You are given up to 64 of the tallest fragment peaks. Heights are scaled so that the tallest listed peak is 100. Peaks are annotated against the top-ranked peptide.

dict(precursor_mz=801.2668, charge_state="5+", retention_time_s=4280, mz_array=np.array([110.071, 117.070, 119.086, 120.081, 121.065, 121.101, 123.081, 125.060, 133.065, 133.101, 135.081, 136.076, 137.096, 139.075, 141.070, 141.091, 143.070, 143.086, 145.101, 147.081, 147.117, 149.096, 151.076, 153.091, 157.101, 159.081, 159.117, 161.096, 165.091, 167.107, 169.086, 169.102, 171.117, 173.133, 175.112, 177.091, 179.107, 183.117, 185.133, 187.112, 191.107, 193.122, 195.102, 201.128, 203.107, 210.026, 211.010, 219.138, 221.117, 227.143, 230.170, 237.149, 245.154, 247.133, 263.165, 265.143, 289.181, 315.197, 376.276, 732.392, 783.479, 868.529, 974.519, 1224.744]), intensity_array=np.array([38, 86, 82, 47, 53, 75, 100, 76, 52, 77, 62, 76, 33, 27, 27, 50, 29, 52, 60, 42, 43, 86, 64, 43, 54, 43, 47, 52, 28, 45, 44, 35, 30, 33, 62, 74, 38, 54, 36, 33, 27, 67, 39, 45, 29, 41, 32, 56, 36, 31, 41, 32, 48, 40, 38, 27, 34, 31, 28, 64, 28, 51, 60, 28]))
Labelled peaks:
- y1, 376.28
- y15³⁺, 783.48
- y18³⁺, 868.53
- b5, 732.39
- b7, 974.52
- imm. F, 120.08
- whole tag, 230.17
Peptide matches:
1. [+229.1629]-GMSLNLEPDNVGVVVFGNDK[+229.1629]LIK[+229.1629]EGDVVK[+229.1629] [60%]
Precursor neutral mass: 4001.298 Da

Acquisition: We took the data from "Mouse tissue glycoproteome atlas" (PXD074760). Source organism: Mus musculus. This study builds a tissue-resolved N-glycoproteome and proteome atlas of adult male and female C57BL/6N mice across 19 tissues to find sex-linked glycosylation differences. For each tissue, digests from five male and five female mice plus a pooled reference were TMT11plex-labelled, then analysed as HILIC-enriched glycopeptide and unenriched peptide fractions. Recorded for this sample: strain: C57BL/6N; material: small intestine; extract: glycopeptide enriched (ZIC-HILIC); sex: 5 male and 5 female mice plus pooled reference in one TMT set. Digest: trypsin. Spectra from Orbitrap Exploris 240, fragmentation method HCD.